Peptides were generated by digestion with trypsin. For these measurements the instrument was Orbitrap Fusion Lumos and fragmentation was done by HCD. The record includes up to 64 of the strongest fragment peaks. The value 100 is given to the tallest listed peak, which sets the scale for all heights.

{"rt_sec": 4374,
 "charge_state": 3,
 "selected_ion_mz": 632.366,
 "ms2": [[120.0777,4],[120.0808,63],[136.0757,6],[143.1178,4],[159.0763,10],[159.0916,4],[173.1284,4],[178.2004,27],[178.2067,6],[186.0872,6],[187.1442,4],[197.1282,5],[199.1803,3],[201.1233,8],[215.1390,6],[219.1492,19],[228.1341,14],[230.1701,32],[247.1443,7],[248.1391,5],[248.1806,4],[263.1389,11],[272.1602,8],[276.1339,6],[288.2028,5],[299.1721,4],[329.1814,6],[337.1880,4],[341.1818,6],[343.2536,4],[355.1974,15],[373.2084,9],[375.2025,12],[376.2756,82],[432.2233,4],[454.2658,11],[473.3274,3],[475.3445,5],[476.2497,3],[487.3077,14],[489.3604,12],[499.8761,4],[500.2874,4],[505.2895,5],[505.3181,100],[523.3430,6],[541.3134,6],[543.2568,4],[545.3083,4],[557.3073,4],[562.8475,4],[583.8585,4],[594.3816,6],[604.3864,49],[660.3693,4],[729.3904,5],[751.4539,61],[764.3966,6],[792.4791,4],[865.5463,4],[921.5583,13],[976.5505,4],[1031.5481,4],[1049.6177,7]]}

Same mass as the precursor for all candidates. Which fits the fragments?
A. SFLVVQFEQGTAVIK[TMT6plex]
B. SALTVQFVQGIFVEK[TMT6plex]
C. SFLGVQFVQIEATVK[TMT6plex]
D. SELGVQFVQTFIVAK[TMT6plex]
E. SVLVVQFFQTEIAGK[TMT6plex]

B; SALTVQFVQGIFVEK[TMT6plex]. Tally of matched b and y ions: 2 for A, 10 for B, 2 for C, 1 for D and 1 for E.

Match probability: 99%
Ions assigned: 505.3181 y2, 376.2756 y1, 120.0808 imm. F, 751.4539 y4, 604.3864 y3, 230.1701 whole tag, 219.1492 FV-28 internal, 355.1974 b4-18, 228.1341 VQ internal, 487.3077 y2-18, 921.5583 y6, 375.2025 VQF internal, 454.2658 b5-18, 159.0763 b2, 373.2084 b4, 201.1233 TV internal, 272.1602 b3, 1049.6177 y7, 247.1443 FV internal, 329.1814 TVQ internal, 186.0872 QG internal, 215.1390 LT internal, 276.1339 QF internal, 248.1391 QF-28 internal, 197.1282 LT-18 internal, 729.3904 b7-18, 1031.5481 b10, 432.2233 FVQG internal, 173.1284 TV-28 internal, 299.1721 QGI internal, 187.1442 LT-28 internal, 476.2497 TVQF internal